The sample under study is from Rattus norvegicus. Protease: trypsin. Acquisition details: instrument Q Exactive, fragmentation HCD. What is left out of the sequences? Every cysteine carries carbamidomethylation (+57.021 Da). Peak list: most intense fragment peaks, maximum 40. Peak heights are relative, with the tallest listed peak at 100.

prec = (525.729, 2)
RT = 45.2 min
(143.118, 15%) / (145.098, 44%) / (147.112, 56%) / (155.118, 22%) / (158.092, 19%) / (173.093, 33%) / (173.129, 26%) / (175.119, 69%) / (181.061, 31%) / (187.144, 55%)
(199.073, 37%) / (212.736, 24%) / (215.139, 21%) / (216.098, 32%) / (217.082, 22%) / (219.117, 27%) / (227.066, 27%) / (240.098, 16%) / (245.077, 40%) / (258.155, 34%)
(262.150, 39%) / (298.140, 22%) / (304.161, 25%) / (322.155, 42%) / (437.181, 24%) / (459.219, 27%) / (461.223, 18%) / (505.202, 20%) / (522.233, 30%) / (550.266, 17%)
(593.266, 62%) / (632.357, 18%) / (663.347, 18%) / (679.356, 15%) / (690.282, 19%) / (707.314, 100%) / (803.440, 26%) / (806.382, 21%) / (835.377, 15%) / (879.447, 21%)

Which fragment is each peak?
175.119: y1 +R, 304.161: y2 +E, 522.233: y3 +W[+31.9898], 593.266: y4 +A, 707.314: y5 +N, 806.382: y6 +V, 245.077: b2 +ED, 158.092: y1-NH3, 505.202: y3-NH3, 690.282: y5-NH3, 227.066: b2-H2O, 217.082: a2

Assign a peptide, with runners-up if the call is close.
1) EDVNAW[+31.9898]ER, probable, 90%

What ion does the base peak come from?
The signal at m/z 707.314 is annotated y5: the last 5 residues (NAWER), charge 1+.

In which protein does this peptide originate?
Alpha-aminoadipic semialdehyde synthase, mitochondrial (Aass, A2VCW9), residues 31 to 38.